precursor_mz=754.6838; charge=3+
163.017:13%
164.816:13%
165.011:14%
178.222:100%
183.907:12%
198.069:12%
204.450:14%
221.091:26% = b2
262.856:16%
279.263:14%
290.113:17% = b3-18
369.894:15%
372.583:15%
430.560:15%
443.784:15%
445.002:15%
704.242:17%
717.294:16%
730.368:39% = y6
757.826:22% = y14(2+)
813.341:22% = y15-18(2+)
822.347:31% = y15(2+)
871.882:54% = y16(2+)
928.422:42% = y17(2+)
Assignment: GYSVLVEMDADGSHAPEELSR - 90%
PTMs: none; Calculated monoisotopic mass: 2261.0270 Da; Error: +1.1 ppm; Cleavages seen: 6 of 20; Residues whose order the peaks leave open: G1-Y2, S3-V4, M8-A15, P16-R21

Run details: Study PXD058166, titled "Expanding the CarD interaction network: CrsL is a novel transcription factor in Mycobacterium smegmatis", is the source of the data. Species: Mycolicibacterium smegmatis. Conditions of this sample: material: cells; genotype: ApeB-FLAG; treatment: anhydrotetracycline induction; dose: 10 ng/mL anhydrotetracycline; time: exponential phase (6 h); medium: Middlebrook 7H9 with 0.2% glycerol and 0.05% Tween 80; extract: anti-FLAG immunoprecipitation eluate. Proteolysis was carried out with trypsin. Note that the data were acquired on Orbitrap Fusion Lumos with HCD fragmentation.